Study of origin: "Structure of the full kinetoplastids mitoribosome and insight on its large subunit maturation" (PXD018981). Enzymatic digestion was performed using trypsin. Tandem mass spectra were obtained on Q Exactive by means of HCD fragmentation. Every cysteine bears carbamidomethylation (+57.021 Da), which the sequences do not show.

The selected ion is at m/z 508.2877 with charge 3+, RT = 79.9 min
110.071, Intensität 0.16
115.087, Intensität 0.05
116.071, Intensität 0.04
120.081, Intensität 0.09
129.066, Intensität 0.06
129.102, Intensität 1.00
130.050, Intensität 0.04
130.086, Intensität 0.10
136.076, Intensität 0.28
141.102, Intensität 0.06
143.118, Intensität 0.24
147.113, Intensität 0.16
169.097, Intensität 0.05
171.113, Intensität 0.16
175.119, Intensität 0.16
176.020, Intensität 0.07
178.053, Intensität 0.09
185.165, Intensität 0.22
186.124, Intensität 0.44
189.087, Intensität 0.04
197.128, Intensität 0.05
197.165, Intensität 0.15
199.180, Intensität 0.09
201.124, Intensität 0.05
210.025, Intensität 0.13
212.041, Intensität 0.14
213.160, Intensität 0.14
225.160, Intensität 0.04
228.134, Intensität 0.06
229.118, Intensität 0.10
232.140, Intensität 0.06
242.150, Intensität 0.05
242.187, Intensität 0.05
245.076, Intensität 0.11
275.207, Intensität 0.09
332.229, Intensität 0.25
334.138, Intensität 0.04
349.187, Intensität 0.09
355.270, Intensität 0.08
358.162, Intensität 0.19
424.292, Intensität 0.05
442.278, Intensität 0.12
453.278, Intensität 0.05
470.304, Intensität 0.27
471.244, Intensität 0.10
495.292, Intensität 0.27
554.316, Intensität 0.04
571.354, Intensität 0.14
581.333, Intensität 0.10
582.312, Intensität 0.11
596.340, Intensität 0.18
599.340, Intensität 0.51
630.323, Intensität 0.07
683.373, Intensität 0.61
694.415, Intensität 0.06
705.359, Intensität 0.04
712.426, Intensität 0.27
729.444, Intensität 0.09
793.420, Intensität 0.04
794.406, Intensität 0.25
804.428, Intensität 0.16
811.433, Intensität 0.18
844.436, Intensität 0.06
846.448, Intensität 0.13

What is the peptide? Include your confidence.
KLLDELQSTYGKK
Chance of being right: 99%

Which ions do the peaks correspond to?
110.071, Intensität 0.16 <n/a>
115.087, Intensität 0.05 <n/a>
116.071, Intensität 0.04 <n/a>
120.081, Intensität 0.09 <n/a>
129.066, Intensität 0.06 <n/a>
129.102, Intensität 1.00 <y1-H2O>
130.050, Intensität 0.04 <n/a>
130.086, Intensität 0.10 <y1-NH3>
136.076, Intensität 0.28 <immonium Y>
141.102, Intensität 0.06 <n/a>
143.118, Intensität 0.24 <n/a>
147.113, Intensität 0.16 <y1>
169.097, Intensität 0.05 <n/a>
171.113, Intensität 0.16 <n/a>
175.119, Intensität 0.16 <n/a>
176.020, Intensität 0.07 <n/a>
178.053, Intensität 0.09 <n/a>
185.165, Intensität 0.22 <n/a>
186.124, Intensität 0.44 <internal-GK>
189.087, Intensität 0.04 <internal-ST>
197.128, Intensität 0.05 <n/a>
197.165, Intensität 0.15 <n/a>
199.180, Intensität 0.09 <n/a>
201.124, Intensität 0.05 <internal-LD-CO>
210.025, Intensität 0.13 <n/a>
212.041, Intensität 0.14 <n/a>
213.160, Intensität 0.14 <n/a>
225.160, Intensität 0.04 <b2-NH3>
228.134, Intensität 0.06 <n/a>
229.118, Intensität 0.10 <internal-LD>
232.140, Intensität 0.06 <n/a>
242.150, Intensität 0.05 <internal-LQ>
242.187, Intensität 0.05 <b2>
245.076, Intensität 0.11 <internal-DE>
275.207, Intensität 0.09 <y2>
332.229, Intensität 0.25 <y3>
334.138, Intensität 0.04 <n/a>
349.187, Intensität 0.09 <internal-YGK>
355.270, Intensität 0.08 <b3>
358.162, Intensität 0.19 <internal-LDE>
424.292, Intensität 0.05 <n/a>
442.278, Intensität 0.12 <n/a>
453.278, Intensität 0.05 <n/a>
470.304, Intensität 0.27 <n/a>
471.244, Intensität 0.10 <internal-LLDE>
495.292, Intensität 0.27 <y4>
554.316, Intensität 0.04 <n/a>
571.354, Intensität 0.14 <n/a>
581.333, Intensität 0.10 <b5-H2O>
582.312, Intensität 0.11 <b5-NH3>
596.340, Intensität 0.18 <y5>
599.340, Intensität 0.51 <b5>
630.323, Intensität 0.07 <n/a>
683.373, Intensität 0.61 <y6>
694.415, Intensität 0.06 <b6-H2O>
705.359, Intensität 0.04 <n/a>
712.426, Intensität 0.27 <b6>
729.444, Intensität 0.09 <n/a>
793.420, Intensität 0.04 <y7-H2O>
794.406, Intensität 0.25 <y7-NH3>
804.428, Intensität 0.16 <n/a>
811.433, Intensität 0.18 <y7>
844.436, Intensität 0.06 <n/a>
846.448, Intensität 0.13 <n/a>

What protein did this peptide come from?
DUF4460 domain-containing protein (LtaPh_2619800, A0A640KJ79, Leishmania tarentolae), residues 690 to 702.

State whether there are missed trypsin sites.
Total missed: 2 (after K1 and K12).

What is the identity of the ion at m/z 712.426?
The ion observed at m/z 712.426 is b6. It represents the first 6 residues (KLLDEL), charge 1+.